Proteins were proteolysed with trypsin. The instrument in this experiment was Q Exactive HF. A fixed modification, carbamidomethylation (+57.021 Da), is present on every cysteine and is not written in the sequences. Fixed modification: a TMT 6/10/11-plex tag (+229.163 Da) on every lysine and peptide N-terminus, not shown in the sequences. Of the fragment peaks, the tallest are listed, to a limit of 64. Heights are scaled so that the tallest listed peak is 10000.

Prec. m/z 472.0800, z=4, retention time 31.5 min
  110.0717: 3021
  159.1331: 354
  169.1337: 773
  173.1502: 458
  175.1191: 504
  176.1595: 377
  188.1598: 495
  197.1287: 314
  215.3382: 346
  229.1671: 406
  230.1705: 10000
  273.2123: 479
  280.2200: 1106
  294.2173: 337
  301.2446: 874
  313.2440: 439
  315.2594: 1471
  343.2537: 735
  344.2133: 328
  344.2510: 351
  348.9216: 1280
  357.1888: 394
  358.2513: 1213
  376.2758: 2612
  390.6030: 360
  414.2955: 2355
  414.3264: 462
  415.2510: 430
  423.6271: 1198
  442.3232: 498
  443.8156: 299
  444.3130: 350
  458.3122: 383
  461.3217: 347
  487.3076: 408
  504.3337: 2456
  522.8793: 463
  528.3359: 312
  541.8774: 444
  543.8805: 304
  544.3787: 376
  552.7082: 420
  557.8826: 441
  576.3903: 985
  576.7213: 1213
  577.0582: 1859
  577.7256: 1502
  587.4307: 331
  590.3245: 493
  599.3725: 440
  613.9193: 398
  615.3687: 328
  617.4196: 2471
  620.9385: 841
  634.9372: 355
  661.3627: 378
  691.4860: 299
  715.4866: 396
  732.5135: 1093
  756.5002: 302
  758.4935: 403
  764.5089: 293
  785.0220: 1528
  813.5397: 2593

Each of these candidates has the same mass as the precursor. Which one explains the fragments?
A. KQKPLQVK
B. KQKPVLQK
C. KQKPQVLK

B fits best.

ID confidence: good, 90%
Annotation:
230.1705	intact tag
294.2173	b1²⁺
358.2513	b2²⁺
376.2758	y1
390.6030	b4³⁺
423.6271	b5³⁺
461.3217	b6³⁺
487.3076	y2-NH3
504.3337	y2
587.4307	b1
617.4196	y3
634.9372	b5²⁺
691.4860	b6²⁺
715.4866	b2
813.5397	y5